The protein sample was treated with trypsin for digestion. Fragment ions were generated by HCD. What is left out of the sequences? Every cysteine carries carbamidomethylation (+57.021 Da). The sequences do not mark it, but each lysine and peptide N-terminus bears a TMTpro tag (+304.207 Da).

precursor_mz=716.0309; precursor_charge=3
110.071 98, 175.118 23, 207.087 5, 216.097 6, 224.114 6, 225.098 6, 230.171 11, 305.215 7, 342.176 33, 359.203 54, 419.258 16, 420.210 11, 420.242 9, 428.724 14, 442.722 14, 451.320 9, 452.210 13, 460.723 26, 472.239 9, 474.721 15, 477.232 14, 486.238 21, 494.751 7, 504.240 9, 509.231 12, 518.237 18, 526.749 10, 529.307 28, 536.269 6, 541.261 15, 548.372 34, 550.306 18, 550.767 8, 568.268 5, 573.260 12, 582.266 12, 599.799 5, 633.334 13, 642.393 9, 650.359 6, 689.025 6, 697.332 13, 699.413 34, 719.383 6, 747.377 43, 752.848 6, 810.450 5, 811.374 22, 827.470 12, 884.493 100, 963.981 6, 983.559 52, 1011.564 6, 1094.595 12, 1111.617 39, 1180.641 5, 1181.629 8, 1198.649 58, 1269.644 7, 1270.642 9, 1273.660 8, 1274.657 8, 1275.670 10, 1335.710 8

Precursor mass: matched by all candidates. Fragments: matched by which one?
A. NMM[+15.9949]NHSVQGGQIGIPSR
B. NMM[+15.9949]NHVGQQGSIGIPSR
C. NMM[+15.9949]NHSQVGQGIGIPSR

The answer is NMM[+15.9949]NHSQVGQGIGIPSR, option C.

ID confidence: very likely
Could also be: NM[+15.9949]MNHSQVGQGIGIPSR | long shot
Peak identities for the first candidate:
* 175.118 = y1
* 359.203 = y3
* 529.307 = y5
* 642.393 = y6
* 699.413 = y7
* 827.470 = y8
* 884.493 = y9
* 983.559 = y10
* 1111.617 = y11
* 1198.649 = y12
* 1335.710 = y13
* 419.258 = b1
* 697.332 = b3
* 811.374 = b4
* 474.721 = b5(2+)
* 518.237 = b6(2+)
* 582.266 = b7(2+)
* 752.848 = b11(2+)
* 342.176 = y3-NH3
* 810.450 = y8-NH3
* 1094.595 = y11-NH3
* 1180.641 = y12-H2O
* 1181.629 = y12-NH3
* 633.334 = b3-CH4SO
* 747.377 = b4-CH4SO
* 509.231 = b6-H2O(2+)
* 573.260 = b7-H2O(2+)
* 207.087 = HS-H2O internal
* 216.097 = SQ internal
* 225.098 = HS internal
* 110.071 = imm H
* 305.215 = cleaved tag